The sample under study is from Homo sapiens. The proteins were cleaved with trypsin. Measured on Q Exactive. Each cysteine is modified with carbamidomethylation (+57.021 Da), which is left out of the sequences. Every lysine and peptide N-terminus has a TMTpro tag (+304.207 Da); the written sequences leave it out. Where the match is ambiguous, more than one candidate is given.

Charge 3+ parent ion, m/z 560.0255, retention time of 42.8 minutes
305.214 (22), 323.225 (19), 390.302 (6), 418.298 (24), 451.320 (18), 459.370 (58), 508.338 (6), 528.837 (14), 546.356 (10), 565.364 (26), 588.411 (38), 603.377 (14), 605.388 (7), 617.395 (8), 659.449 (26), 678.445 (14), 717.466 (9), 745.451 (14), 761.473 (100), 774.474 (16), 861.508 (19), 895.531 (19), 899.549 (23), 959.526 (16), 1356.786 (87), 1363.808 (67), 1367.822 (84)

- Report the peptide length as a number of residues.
  Residue count: 10.

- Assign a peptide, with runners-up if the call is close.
  LQAQVRIGGK - 99%

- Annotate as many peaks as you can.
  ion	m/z
tag ion	305.214
a1	390.302
b1	418.298
y1	451.320
y2	508.338
b2	546.356
y3	565.364
b3	617.395
y4	678.445
b4	745.451

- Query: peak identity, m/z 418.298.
  The ion at m/z 418.298 is b1, corresponding to the first residue (L), charge 1+.

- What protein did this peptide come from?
  Transcription factor BTF3 (BTF3, P20290), residues 58 to 67 (shared; other genes: 1).

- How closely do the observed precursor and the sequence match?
  The theoretical value, m/z 560.0255, yields a relative error of 0.0 ppm.